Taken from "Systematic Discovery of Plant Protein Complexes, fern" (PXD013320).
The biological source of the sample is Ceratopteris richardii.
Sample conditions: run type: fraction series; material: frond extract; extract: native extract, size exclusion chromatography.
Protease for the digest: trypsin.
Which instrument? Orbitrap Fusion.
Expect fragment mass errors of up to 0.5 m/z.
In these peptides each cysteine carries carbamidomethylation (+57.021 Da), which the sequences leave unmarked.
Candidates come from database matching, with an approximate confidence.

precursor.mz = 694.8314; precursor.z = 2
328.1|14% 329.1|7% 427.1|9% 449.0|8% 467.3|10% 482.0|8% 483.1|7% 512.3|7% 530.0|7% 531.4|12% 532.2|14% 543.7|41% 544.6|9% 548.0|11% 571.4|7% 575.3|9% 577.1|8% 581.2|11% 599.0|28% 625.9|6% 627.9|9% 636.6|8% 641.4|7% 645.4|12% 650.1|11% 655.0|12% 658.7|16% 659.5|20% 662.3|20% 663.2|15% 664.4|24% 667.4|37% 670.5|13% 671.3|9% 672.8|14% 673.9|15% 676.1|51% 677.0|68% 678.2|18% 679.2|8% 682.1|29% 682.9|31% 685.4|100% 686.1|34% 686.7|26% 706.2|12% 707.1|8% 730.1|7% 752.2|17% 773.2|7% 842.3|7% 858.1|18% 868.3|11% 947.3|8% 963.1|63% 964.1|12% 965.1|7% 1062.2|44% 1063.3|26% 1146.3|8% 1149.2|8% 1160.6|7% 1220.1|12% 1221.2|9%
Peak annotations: 706.2: y6, 1062.2: y10, 575.3: y11 2+ +S, 659.5: y13 2+ +PA, 685.4: precursor-H2O 2+, 1063.3: y10 isotope
Match: APASPTSASWNSGR (90%)
Modifications: none; Calculated monoisotopic mass: 1387.6480 Da; Precursor mass error: +0.1 ppm; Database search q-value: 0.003; Taxon: Ceratopteris richardii; Observed mass: 1387.648 Da; Stretches of unproven order: P2-A3, P5-A8, S9-R14